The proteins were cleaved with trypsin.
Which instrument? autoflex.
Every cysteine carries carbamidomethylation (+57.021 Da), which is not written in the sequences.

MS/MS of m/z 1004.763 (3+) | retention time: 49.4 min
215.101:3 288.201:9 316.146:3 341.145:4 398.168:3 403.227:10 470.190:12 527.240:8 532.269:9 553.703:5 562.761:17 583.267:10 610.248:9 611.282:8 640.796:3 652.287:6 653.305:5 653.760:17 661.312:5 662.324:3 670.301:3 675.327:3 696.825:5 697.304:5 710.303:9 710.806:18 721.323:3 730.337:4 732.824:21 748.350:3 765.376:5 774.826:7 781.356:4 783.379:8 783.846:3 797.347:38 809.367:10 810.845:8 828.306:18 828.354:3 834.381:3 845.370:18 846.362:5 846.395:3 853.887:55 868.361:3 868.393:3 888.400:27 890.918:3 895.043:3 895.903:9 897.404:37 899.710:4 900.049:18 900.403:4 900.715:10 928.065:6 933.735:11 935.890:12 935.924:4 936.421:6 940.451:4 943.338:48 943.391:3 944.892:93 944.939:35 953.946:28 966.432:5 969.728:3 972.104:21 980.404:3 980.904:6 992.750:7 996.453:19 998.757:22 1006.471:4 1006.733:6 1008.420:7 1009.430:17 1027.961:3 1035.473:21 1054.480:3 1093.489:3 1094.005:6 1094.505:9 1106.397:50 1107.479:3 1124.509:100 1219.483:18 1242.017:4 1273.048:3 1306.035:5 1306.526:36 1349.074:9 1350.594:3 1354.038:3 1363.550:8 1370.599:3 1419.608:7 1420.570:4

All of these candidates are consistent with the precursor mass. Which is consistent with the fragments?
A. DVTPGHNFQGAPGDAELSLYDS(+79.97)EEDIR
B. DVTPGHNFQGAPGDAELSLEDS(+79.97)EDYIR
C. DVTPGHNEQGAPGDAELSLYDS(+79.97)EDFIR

Select A (DVTPGHNFQGAPGDAELSLYDS(+79.97)EEDIR).

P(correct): 99%
Ions assigned:
* 215.101 = b2
* 288.201 = y2
* 316.146 = b3
* 341.145 = internal APGD
* 403.227 = y3
* 470.190 = internal PGDAE
* 527.240 = b10++
* 532.269 = y4
* 553.703 = y8++
* 562.761 = b11++
* 583.267 = internal PGDAEL
* 610.248 = y9++
* 611.282 = b12++
* 653.760 = y10++
* 661.312 = y5
* 697.304 = b14++
* 710.303 = y11++
* 721.323 = b7
* 730.337 = y6-H3PO4
* 732.824 = b15++
* 774.826 = y12++
* 797.347 = b16++
* 828.306 = y6
* 845.370 = y7-H3PO4
* 853.887 = b17++
* 868.393 = b8
* 888.400 = b18-H2O++
* 895.903 = y16-H3PO4++
* 897.404 = b18++
* 899.710 = y24+++
* 935.890 = y16-H2O++
* 943.338 = y7
* 944.892 = y16++
* 944.939 = b19-H2O++
* 953.946 = b19++
* 972.104 = p-H3PO4+++
* 980.404 = y17++
* 980.904 = y17++ M+1
* 996.453 = b9
* 998.757 = p-H2O+++
* 1008.420 = y8-H3PO4
* 1035.473 = b20++
* 1106.397 = y8
* 1107.479 = b11-NH3
* 1124.509 = b11
* 1219.483 = y9
* 1306.526 = y10
* 1349.074 = y24++
* 1350.594 = y25-H3PO4++
* 1354.038 = b25-H2O++
* 1370.599 = b26-H3PO4++
* 1419.608 = y11